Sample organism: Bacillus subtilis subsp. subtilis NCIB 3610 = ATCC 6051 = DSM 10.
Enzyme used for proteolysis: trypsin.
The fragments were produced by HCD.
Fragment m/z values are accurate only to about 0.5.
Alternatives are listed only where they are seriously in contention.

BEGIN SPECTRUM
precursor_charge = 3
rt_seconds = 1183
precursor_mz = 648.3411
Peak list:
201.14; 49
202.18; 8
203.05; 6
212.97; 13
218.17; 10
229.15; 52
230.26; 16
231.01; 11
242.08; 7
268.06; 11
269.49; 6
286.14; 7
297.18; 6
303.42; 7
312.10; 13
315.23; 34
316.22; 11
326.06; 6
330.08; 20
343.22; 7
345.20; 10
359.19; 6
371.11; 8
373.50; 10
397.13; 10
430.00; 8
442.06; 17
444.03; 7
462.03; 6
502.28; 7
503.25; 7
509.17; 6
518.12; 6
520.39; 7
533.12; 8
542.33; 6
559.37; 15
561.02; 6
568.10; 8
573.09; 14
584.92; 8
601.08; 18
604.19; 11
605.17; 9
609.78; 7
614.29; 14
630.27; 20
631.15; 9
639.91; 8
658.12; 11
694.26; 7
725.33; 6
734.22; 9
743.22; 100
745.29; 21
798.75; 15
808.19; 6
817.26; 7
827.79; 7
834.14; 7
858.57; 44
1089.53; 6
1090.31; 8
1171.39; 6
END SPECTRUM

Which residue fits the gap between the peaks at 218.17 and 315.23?
Between the peaks lies a gap of 97.06, matching proline (P), for which the residue mass is 97.05.

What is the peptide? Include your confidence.
1) VETEPGIKGDTASGGTKPAK: very high, 99%

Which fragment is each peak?
ion	m/z
a2	201.14
y2	218.17
b2	229.15
y3-H2O	297.18
b3-H2O	312.10
y3	315.23
b3	330.08
y6	601.08
y7	658.12
y15++	694.26
y16++	743.22
y8	745.29
y12	1089.53

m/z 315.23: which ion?
The ion observed at m/z 315.23 is y3. It represents the last 3 residues (PAK), charge 1+.

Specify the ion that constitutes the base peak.
At m/z 743.22: y16++, corresponding to the last 16 residues (PGIKGDTASGGTKPAK), charge 2+.